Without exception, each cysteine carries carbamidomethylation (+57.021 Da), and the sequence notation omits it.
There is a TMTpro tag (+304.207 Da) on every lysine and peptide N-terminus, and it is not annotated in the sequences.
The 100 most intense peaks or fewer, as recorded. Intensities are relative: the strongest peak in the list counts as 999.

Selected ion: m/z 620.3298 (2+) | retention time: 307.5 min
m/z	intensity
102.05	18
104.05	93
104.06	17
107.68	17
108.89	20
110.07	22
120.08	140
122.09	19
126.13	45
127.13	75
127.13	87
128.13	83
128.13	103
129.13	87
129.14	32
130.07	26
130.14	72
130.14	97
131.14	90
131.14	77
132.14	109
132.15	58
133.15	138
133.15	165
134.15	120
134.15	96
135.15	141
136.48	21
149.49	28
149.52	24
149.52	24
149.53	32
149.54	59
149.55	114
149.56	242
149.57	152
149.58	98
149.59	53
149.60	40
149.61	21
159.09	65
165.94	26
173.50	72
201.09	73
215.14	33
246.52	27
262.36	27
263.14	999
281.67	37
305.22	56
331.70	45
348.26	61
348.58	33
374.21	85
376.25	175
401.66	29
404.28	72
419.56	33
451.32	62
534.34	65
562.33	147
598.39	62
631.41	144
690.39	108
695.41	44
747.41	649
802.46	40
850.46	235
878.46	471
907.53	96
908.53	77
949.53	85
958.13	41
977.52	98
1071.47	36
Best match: AWQGMVPF - 98%
Elemental formula: C53[13C]7H87N11[15N]2O13S | Calculated monoisotopic mass: 1238.6443 Da | Precursor mass error: +0.6 ppm | Explained intensity: 70% | Cleavages seen: 6 of 7 | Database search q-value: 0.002 | Taxon: Mus musculus | Precursor neutral mass: 1238.645 Da | Cleavage: one end was not made by the enzyme | Order taken from the database: P7-F8
Explained peaks: 263.14 -> y2; 376.25 -> b1; 562.33 -> b2; 690.39 -> b3; 747.41 -> b4; 878.46 -> b5; 977.52 -> b6; 348.26 -> a1; 534.34 -> a2; 850.46 -> a5; 949.53 -> a6; 104.05 -> imm M; 120.08 -> imm F; 159.09 -> imm W; 305.22 -> intact tag; 126.13 -> reporter; 127.13 -> reporter; 127.13 -> reporter; 128.13 -> reporter; 128.13 -> reporter; 129.13 -> reporter; 129.14 -> reporter; 130.14 -> reporter; 130.14 -> reporter; 131.14 -> reporter; 131.14 -> reporter; 132.14 -> reporter; 132.15 -> reporter; 133.15 -> reporter; 133.15 -> reporter; 134.15 -> reporter; 134.15 -> reporter; 135.15 -> reporter

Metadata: Sample from Mus musculus. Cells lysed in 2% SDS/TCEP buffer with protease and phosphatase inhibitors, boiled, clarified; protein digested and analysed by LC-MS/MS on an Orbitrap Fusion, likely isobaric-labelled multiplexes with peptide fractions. Cleavage enzyme: trypsin. Note that the data were acquired on Orbitrap Fusion with HCD fragmentation.